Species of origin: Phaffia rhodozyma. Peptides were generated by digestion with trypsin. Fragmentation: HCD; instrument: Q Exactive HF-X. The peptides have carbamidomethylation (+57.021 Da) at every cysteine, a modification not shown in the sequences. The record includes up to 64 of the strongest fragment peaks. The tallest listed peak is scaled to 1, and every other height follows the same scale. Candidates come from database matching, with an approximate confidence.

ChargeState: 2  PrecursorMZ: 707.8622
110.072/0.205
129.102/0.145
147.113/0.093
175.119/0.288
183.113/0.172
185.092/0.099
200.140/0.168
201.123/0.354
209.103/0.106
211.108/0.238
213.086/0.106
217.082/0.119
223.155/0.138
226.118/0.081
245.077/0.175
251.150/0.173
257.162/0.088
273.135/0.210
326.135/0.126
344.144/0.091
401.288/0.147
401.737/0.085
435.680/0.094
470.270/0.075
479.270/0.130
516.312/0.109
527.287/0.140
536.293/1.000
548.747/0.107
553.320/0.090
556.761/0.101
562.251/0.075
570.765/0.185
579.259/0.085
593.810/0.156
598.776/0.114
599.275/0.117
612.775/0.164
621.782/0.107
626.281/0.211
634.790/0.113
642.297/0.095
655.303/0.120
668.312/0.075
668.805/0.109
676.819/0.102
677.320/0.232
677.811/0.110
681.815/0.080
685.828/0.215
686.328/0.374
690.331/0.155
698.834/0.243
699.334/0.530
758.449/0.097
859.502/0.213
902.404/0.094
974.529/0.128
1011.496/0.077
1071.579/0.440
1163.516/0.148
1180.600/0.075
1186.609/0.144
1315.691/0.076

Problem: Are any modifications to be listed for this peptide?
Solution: Yes, the peptide has a diglycine remnant of ubiquitin on K7.

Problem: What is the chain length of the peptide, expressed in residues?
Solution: Residues: 11.

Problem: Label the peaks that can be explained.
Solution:
175.119	y(1)
401.288	y(3)
516.312	y(4)
758.449	y(5)
859.502	y(6)
974.529	y(7)
1071.579	y(8)
536.293	y(8) 2+
1186.609	y(9)
593.810	y(9) 2+
344.144	b(3)
527.287	y(8)-H2O 2+
211.108	b(2)-H2O
326.135	b(3)-H2O
201.123	a(2)

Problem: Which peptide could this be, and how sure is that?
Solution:
1. EVDPDTK[+114.0429]DLLR	0.99

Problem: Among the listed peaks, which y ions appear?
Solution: y1, y3, y4, y5, y6, y7, y8 and y9.

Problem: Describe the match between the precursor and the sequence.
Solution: The computed m/z is 707.8623; the error is therefore -0.1 ppm.